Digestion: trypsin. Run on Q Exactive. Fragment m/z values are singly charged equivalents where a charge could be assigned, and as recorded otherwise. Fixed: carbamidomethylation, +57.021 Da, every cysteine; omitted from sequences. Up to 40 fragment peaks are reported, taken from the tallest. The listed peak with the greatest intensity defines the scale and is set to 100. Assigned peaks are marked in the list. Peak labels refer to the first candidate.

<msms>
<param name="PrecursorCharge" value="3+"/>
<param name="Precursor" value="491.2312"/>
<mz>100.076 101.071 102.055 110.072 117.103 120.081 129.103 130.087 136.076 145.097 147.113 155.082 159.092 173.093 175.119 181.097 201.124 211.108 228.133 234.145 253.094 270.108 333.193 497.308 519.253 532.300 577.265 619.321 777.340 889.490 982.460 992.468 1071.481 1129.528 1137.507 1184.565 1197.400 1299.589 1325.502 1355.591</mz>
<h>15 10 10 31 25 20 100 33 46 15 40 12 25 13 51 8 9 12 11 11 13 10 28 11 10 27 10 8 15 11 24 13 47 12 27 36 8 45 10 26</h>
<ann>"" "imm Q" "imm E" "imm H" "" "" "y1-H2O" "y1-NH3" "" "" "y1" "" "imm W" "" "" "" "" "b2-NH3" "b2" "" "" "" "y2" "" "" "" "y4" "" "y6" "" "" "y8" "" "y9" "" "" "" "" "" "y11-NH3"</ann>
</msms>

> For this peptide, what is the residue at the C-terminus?
K, lysine.

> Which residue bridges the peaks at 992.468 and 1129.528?
gap=137.060; residue=histidine (H); residue mass=137.059

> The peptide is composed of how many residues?
Peptide length = 12 residues.

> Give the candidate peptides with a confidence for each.
VQDHSKAEDEWK, 99%

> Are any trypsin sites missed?
missed=1; after K6.

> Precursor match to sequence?
Taking 491.2319 as the calculated m/z, the error equals -1.5 ppm.

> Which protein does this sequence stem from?
Nuclear mitotic apparatus protein 1 (NUMA1, Q14980), residues 1199 to 1210.